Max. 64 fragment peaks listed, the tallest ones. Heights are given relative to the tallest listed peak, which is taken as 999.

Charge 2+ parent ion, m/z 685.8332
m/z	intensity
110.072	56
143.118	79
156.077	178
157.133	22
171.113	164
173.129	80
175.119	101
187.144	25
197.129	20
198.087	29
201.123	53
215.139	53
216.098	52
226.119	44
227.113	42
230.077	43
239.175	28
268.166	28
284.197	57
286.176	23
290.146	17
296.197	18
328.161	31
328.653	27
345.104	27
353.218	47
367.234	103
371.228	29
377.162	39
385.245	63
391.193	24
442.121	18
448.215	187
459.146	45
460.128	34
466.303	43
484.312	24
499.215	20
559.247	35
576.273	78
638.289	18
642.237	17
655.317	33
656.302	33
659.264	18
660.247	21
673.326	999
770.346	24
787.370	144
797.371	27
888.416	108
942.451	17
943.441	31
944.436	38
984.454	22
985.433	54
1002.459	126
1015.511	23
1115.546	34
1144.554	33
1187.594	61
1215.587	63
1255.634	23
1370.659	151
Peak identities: 156.077 is y1; 227.113 is y2; 328.161 is y3; 1255.634 is y11; 797.371 is b7; 944.436 is b8; 1144.554 is b10; 1215.587 is b11; 1187.594 is a11; 1370.659 is p; 110.072 is Imm-H
Leading candidate: DRWPGGQFVTAH [highly likely, 85%] / none of these [less likely, 15%]
Elemental formula: C62H87N19O17
Calculated mass: 1369.6527 Da
Precursor error: -0.6 ppm
Bonds covered: 6 of 11
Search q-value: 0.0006
Specificity: one end was not made by the enzyme
Stretches of unproven order: R2-Q7

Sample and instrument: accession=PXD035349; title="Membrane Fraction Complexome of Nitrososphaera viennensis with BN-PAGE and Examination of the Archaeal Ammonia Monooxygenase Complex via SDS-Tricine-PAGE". Species sampled: Nitrososphaera viennensis EN76. Sample details: strain: EN76; material: membrane fraction; medium: freshwater medium with ammonium chloride and pyruvate; setting: continuous bioreactor culture; extract: n-dodecyl-beta-D-maltoside solubilised membrane proteins, gel bands. The protease used was trypsin. What were the spectra measured on? Q Exactive HF. Note that fragments of known charge are reported as if singly charged.